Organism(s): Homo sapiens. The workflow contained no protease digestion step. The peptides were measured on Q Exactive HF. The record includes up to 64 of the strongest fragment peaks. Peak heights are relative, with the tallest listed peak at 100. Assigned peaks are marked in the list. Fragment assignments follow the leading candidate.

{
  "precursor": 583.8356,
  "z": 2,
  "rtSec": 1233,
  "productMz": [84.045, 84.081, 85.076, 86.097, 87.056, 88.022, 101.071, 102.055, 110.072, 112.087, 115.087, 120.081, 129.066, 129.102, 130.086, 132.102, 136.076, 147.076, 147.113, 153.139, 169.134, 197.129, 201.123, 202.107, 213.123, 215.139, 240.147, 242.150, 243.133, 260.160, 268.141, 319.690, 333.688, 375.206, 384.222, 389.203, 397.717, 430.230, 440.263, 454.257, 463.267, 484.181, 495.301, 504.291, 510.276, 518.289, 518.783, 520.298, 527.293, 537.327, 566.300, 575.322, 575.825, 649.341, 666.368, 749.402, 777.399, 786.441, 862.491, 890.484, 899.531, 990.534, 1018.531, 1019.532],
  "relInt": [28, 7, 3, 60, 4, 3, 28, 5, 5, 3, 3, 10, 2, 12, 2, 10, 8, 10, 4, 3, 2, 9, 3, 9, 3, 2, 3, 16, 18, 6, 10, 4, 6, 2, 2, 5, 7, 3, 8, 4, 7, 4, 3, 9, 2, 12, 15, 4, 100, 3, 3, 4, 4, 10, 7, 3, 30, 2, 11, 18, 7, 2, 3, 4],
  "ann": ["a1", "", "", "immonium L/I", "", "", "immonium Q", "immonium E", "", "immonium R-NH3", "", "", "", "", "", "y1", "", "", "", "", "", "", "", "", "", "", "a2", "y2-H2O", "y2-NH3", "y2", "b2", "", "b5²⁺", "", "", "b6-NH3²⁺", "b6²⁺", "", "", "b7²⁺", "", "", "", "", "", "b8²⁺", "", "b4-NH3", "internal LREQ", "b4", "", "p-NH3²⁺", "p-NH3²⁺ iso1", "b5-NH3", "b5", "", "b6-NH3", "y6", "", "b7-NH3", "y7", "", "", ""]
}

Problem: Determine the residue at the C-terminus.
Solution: Residue: leucine or isoleucine (L/I).

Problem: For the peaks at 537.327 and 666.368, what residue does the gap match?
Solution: The distance between the peaks is 129.041, which fits the residue mass of glutamate (E), 129.043.

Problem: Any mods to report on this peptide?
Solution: Affirmative: cyclisation to pyroglutamate on the N-terminus.

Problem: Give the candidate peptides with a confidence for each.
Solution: (pyro)-QRLREQLQL
Confidence: 0.99
Could also be: none close

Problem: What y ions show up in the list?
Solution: y1, y2, y6 and y7.

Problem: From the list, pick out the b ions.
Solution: b2, b4, b5, b6, b7 and b8.